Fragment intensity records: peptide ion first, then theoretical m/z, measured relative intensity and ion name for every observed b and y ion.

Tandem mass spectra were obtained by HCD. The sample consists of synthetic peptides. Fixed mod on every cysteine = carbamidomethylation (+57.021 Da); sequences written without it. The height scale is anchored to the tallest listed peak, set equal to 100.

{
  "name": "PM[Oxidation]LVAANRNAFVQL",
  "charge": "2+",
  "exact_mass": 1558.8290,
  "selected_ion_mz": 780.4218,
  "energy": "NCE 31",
  "MZ": [132.102, 245.095, 260.160, 358.180, 359.229, 457.248, 492.258, 527.777, 528.285, 599.322, 601.311, 650.845, 713.365, 714.874, 847.478, 869.466, 961.521, 983.509, 1032.558, 1054.546, 1103.596, 1201.615, 1202.664, 1300.683, 1315.748],
  "rel": [3, 100, 26, 54, 6, 23, 4, 30, 23, 3, 29, 13, 1, 10, 3, 1, 8, 2, 16, 7, 37, 11, 28, 15, 24],
  "assignment": ["y1", "b2", "y2", "b3", "y3", "b4", "b9(2+)", "b10(2+)", "b5", "b6", "b11(2+)", "b12(2+)", "b7", "b13(2+)", "y7", "b8", "y8", "b9", "y9", "b10", "y10", "b11", "y11", "b12", "y12"]
}

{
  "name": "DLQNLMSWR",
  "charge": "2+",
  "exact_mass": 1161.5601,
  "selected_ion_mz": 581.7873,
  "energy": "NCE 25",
  "MZ": [175.119, 229.118, 357.177, 361.198, 448.230, 467.732, 471.220, 524.274, 579.271, 584.304, 692.355, 715.344, 802.376, 806.398, 934.456],
  "rel": [11, 37, 23, 14, 65, 37, 18, 4, 100, 32, 35, 6, 1, 95, 48],
  "assignment": ["y1", "b2", "b3", "y2", "y3", "y7(2+)", "b4", "y8(2+)", "y4", "b5", "y5", "b6", "b7", "y6", "y7"]
}

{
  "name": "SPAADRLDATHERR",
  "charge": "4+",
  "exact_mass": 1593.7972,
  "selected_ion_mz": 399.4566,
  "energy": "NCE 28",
  "MZ": [166.114, 175.119, 185.092, 385.207, 423.553, 442.720, 447.232, 470.911, 474.236, 499.262, 503.262],
  "rel": [5, 3, 4, 17, 2, 1, 24, 100, 1, 1, 27],
  "assignment": ["y2(2+)", "y1", "b2", "y6(2+)", "y10(3+)", "y7(2+)", "y11(3+)", "y12(3+)", "b13(3+)", "y8(2+)", "y13(3+)"]
}

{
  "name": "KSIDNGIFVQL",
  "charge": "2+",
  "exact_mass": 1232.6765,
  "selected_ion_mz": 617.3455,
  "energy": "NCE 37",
  "MZ": [132.102, 216.134, 260.160, 308.158, 329.218, 444.245, 558.288, 615.310, 676.403, 728.394, 875.462, 974.531, 1102.589],
  "rel": [34, 3, 31, 2, 7, 15, 8, 52, 4, 93, 100, 26, 3],
  "assignment": ["y1", "b2", "y2", "b6(2+)", "b3", "b4", "b5", "b6", "y6", "b7", "b8", "b9", "b10"]
}

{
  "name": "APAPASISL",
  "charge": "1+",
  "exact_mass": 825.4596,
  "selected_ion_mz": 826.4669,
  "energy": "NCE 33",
  "MZ": [169.097, 219.134, 240.134, 337.187, 408.224, 495.256, 587.340, 608.340, 658.377, 695.372, 755.430],
  "rel": [54, 16, 33, 53, 33, 22, 100, 26, 10, 5, 8],
  "assignment": ["b2", "y2", "b3", "b4", "b5", "b6", "y6", "b7", "y7", "b8", "y8"]
}

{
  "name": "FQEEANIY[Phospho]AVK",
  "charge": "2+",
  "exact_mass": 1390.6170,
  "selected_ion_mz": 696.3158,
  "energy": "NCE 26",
  "MZ": [147.113, 246.181, 276.134, 317.218, 405.177, 494.231, 534.219, 558.752, 560.248, 605.257, 622.782, 673.332, 719.299, 787.375, 832.384, 858.412, 987.455, 1075.413, 1116.497, 1146.450, 1245.519],
  "rel": [12, 5, 99, 8, 24, 1, 11, 2, 29, 6, 14, 12, 2, 30, 4, 46, 34, 2, 100, 3, 2],
  "assignment": ["y1", "y2", "b2", "y3", "b3", "y8(2+)", "b4", "y9(2+)", "y4", "b5", "y10(2+)", "y5", "b6", "y6", "b7", "y7", "y8", "b8", "y9", "b9", "b10"]
}

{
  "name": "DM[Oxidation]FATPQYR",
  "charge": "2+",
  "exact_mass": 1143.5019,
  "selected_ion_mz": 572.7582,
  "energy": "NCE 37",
  "MZ": [175.119, 263.070, 282.150, 338.182, 410.138, 466.241, 481.175, 563.294, 664.341, 735.378, 882.447],
  "rel": [19, 76, 4, 7, 19, 5, 2, 87, 54, 77, 100],
  "assignment": ["y1", "b2", "y4(2+)", "y2", "b3", "y3", "b4", "y4", "y5", "y6", "y7"]
}

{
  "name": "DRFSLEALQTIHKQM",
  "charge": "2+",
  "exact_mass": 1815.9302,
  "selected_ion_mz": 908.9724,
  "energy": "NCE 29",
  "MZ": [278.117, 406.212, 543.271, 581.299, 656.355, 706.370, 748.362, 757.403, 770.418, 819.400, 834.447, 851.459, 932.484, 1060.542, 1069.582, 1161.590, 1274.674, 1411.733],
  "rel": [5, 24, 26, 3, 5, 11, 8, 5, 100, 5, 58, 21, 8, 8, 3, 8, 18, 11],
  "assignment": ["y2", "y3", "y4", "b10(2+)", "y5", "b12(2+)", "b6", "y6", "b13(2+)", "b7", "b14(2+)", "y14(2+)", "b8", "b9", "y9", "b10", "b11", "b12"]
}

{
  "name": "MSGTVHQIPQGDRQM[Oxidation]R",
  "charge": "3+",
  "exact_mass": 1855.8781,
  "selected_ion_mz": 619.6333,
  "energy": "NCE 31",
  "MZ": [175.119, 219.080, 276.101, 303.661, 377.149, 476.217, 502.241, 558.783, 606.314, 613.276, 622.812, 691.341, 740.875, 791.399, 819.910, 854.419, 863.426],
  "rel": [5, 11, 3, 10, 13, 5, 21, 22, 3, 13, 49, 100, 25, 5, 32, 11, 44],
  "assignment": ["y1", "b2", "b3", "y4(2+)", "b4", "b5", "y8(2+)", "y9(2+)", "y4", "b6", "y10(2+)", "y11(2+)", "y12(2+)", "y13(2+)", "y14(2+)", "b8", "y15(2+)"]
}

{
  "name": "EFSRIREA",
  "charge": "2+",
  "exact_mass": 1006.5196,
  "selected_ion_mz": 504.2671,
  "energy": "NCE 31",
  "MZ": [219.098, 277.118, 366.212, 375.199, 395.222, 439.746, 459.743, 488.283, 520.251],
  "rel": [7, 11, 12, 35, 50, 100, 58, 32, 11],
  "assignment": ["y2", "b2", "y6(2+)", "y3", "b6(2+)", "y7(2+)", "b7(2+)", "y4", "b4"]
}